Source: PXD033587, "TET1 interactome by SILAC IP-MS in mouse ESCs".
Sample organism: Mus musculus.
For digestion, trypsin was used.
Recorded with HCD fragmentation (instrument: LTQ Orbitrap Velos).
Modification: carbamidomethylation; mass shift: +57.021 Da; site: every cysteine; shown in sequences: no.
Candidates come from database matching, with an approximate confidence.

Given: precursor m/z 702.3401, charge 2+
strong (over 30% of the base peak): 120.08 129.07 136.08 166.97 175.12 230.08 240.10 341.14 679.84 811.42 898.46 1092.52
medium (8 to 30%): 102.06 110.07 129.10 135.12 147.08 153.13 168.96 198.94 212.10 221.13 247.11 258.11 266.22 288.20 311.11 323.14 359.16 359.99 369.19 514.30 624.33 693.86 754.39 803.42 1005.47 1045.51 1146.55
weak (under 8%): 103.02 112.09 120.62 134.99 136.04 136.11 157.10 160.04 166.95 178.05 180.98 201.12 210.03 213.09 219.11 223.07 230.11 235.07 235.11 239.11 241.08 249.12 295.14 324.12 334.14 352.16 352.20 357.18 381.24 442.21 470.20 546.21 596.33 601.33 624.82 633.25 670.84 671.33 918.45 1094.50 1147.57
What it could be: {"EQTFSGGTSQDIK(+6.02)": "almost certain"}
Modified residues: a heavy SILAC label on K13
Chemical formula: C52[13C]6H92N16O24
Calculated monoisotopic mass: 1402.6672 Da
Mass error: -1.1 ppm
Backbone bonds with an ion: 9 of 12
Source protein: Thyroid hormone receptor-associated protein 3 (Thrap3, Q569Z6)
Protein positions: 203-215
Taxon: Mus musculus
Measured neutral mass: 1402.666 Da
Peak labels: y9 (898.46); b2-18 (240.10); y8 (811.42); b3-18 (341.14); immonium F (120.08); y10 (1045.51); y11 (1146.55); b2 (258.11); y1-18 (135.12); y2 (266.22); y7-17^2 (369.19); y1 (153.13); a1 (102.06); y7 (754.39); b3 (359.16); b6-17 (633.25); y5 (596.33); y1-17 (136.11); b2-17 (241.08); y3 (381.24); int(QDI) (357.18); a2 (230.11)